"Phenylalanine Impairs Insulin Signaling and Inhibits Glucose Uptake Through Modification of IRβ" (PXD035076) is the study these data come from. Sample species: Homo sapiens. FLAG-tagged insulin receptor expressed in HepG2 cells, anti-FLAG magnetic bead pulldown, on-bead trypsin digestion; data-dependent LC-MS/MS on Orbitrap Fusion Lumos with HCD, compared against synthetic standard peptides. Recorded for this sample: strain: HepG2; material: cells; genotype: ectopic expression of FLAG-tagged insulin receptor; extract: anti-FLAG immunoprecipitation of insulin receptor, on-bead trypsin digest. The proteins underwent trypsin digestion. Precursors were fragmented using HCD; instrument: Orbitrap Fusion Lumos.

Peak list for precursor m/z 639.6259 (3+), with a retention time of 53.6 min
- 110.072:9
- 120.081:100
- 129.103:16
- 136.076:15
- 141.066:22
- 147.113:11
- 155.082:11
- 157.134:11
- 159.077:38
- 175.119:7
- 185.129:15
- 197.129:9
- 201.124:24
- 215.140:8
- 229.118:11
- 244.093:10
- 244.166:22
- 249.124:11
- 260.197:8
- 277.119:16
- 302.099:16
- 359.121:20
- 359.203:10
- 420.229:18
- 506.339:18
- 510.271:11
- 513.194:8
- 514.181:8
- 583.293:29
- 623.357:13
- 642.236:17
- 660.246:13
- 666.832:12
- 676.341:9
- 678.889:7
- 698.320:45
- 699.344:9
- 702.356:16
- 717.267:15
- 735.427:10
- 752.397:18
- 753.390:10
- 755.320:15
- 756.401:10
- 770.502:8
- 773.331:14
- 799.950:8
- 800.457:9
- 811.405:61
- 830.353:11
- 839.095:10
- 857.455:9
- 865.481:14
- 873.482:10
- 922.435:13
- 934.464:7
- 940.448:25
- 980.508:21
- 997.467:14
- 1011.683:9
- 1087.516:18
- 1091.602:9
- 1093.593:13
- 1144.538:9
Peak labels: y1 at 147.113, y2 at 260.197, y3 at 420.229, y4 at 583.293, y5 at 698.320, y6 at 811.405, y7 at 997.467, y8 at 1144.538, b6 at 660.246, b7 at 773.331, y1-H2O at 129.103, b5-H2O at 513.194, b5-NH3 at 514.181, b6-H2O at 642.236, b7-H2O at 755.320, F immonium at 120.081, Y immonium at 136.076
Best candidate: QAEDSELFE[Carbamidomethyl]LDYC[Carbamidomethyl]LK (40%); else QAEDSE[Carbamidomethyl]LFELDYC[Carbamidomethyl]LK (10%); else anything else (50%)
Precursor neutral mass: 1915.856 Da